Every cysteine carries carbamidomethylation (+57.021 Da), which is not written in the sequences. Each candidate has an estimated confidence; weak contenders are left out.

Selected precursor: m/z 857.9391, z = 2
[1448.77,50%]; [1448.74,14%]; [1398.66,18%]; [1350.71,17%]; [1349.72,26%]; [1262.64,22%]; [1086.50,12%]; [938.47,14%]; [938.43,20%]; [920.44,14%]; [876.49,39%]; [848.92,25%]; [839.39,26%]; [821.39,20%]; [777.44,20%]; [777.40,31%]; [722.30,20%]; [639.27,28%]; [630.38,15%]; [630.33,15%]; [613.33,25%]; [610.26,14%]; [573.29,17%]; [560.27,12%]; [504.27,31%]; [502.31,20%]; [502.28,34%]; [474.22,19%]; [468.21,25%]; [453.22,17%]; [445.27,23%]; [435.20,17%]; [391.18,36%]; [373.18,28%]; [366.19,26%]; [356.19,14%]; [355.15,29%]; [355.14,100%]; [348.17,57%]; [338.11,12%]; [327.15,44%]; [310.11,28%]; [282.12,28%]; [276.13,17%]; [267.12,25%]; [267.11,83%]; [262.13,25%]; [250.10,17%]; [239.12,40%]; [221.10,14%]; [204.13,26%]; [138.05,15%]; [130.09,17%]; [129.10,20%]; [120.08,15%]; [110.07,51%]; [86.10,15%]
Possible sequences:
  HEVSGETVVFQGGALGK (prob. 99%)
Mods: none | Precursor mass error: -2.9 ppm | Protein match: Proteasome adapter and scaffold protein ECM29 (ECPAS, Q5VYK3) | Protein positions: 1040-1056 | Taxon: Homo sapiens | Neutral mass: 1713.864 Da
Annotated peaks:
[1448.77,50%] "y15"; [1448.74,14%] "none"; [1398.66,18%] "b14"; [1350.71,17%] "none"; [1349.72,26%] "y14"; [1262.64,22%] "none"; [1086.50,12%] "none"; [938.47,14%] "b9"; [938.43,20%] "none"; [920.44,14%] "b9-18"; [876.49,39%] "y9"; [848.92,25%] "none"; [839.39,26%] "b8"; [821.39,20%] "b8-18"; [777.44,20%] "y8"; [777.40,31%] "none"; [722.30,20%] "b7-18"; [639.27,28%] "b6"; [630.38,15%] "none"; [630.33,15%] "none"; [613.33,25%] "y7-17"; [610.26,14%] "none"; [573.29,17%] "none"; [560.27,12%] "none"; [504.27,31%] "none"; [502.31,20%] "none"; [502.28,34%] "none"; [474.22,19%] "none"; [468.21,25%] "none"; [453.22,17%] "none"; [445.27,23%] "y5"; [435.20,17%] "b4-18"; [391.18,36%] "none"; [373.18,28%] "none"; [366.19,26%] "none"; [356.19,14%] "none"; [355.15,29%] "none"; [355.14,100%] "none"; [348.17,57%] "b3-18"; [338.11,12%] "none"; [327.15,44%] "none"; [310.11,28%] "none"; [282.12,28%] "none"; [276.13,17%] "int(FQ)"; [267.12,25%] "none"; [267.11,83%] "b2"; [262.13,25%] "none"; [250.10,17%] "none"; [239.12,40%] "a2"; [221.10,14%] "none"; [204.13,26%] "y2"; [138.05,15%] "none"; [130.09,17%] "y1-17"; [129.10,20%] "y1-18"; [120.08,15%] "none"; [110.07,51%] "H immonium"; [86.10,15%] "L/I immonium"

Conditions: Sample source (organism): Homo sapiens. Shotgun proteome profiling of a human induced pluripotent stem cell line using a long monolithic silica C18 column without prefractionation. Replicate injections were measured to build a protein database; no experimental comparison is designed. Conditions of this sample: material: induced pluripotent stem cells; strain: 32R1-P32. Proteolysis was carried out with trypsin. Mass spectrometer used: TripleTOF 5600.